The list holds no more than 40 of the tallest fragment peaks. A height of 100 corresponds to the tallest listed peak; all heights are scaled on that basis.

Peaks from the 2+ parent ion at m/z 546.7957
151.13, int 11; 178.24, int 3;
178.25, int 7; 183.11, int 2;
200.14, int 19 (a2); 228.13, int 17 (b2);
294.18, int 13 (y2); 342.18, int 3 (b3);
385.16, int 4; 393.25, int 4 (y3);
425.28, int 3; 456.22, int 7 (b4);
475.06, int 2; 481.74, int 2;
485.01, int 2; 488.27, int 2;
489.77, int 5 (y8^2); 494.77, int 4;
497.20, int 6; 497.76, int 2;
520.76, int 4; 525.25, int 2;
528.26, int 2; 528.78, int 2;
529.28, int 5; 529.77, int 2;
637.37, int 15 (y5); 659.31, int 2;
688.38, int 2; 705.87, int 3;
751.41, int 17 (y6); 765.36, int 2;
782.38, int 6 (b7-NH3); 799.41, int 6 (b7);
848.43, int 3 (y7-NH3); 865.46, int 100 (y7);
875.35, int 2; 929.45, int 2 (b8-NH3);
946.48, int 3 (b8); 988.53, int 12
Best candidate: NINNPFVFK
Probability correct: 0.99
Formula: C52H77N13O13
Precursor error: +0.4 ppm
Explained intensity: 71%
Bond coverage: 7 of 8
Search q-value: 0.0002
Taxon: Homo sapiens
Observed mass: 1091.577 Da
Residues whose order the peaks leave open: P5-F6

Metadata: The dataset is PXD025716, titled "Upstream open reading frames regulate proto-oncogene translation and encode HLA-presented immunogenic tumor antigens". Sample organism: Homo sapiens. The sample: material: CD34-enriched hematopoietic progenitor cells from mobilized blood; clinical group: benign (no hematological malignancy); extract: HLA class I peptides (W6/32 immunoaffinity); method: nano-LC-MS/MS, Orbitrap Fusion Lumos, CID, positive. Undigested sample; no protease applied. Method used for fragmentation: CID.